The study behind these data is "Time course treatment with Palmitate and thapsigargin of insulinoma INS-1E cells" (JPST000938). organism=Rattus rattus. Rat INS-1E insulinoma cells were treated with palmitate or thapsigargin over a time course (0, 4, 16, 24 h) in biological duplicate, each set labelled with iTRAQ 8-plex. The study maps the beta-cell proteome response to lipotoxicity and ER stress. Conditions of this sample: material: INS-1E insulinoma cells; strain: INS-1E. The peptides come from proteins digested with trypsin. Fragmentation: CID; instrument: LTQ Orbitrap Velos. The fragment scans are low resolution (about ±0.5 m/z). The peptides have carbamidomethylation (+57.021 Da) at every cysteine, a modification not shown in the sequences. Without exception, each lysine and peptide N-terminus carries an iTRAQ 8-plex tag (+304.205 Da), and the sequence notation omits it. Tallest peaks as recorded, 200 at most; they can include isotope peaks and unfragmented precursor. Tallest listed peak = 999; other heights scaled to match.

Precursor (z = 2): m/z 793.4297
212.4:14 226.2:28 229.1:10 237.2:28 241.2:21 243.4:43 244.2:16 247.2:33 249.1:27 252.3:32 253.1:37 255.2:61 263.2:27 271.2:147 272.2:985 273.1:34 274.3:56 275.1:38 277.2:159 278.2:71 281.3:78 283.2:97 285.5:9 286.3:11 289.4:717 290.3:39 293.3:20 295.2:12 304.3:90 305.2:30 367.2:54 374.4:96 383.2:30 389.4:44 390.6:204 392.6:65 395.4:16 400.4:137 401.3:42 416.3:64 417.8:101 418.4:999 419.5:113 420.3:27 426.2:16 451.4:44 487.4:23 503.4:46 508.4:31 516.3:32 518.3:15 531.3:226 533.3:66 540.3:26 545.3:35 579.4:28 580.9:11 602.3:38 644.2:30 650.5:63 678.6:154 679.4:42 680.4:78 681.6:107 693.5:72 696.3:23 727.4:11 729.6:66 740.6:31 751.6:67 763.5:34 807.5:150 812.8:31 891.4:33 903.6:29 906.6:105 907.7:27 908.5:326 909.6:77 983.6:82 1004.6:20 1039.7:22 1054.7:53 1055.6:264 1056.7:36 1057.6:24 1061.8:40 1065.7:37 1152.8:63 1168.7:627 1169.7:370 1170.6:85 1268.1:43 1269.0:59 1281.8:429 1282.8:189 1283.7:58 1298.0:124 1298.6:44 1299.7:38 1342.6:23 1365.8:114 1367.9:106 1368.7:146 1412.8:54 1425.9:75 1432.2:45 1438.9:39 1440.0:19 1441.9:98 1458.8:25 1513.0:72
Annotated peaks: 289.4 [y2 +NR], 533.3 [y4 +DE], 680.4 [y5 +F], 908.5 [y7 +EV], 1055.6 [y8 +F], 531.3 [b2 +IL], 678.6 [b3 +F], 807.5 [b4 +E], 906.6 [b5 +V], 1298.0 [b8 +FDE], 271.2 [y2-H2O], 400.4 [y3-H2O], 516.3 [y4-NH3], 891.4 [y7-NH3], 503.4 [a2], 650.5 [a3], 390.6 [a1 or y6 2+], 418.4 [y3 or b1], 1168.7 [y9 or b7], 679.4 [b3 13C], 907.7 [b5 13C], 909.6 [y7 13C], 1056.7 [y8 13C]
Potential peptides:
#1 ILFEVFDENR 65%
#2 LLFEVFDENR 35%
Measured neutral mass: 1584.845 Da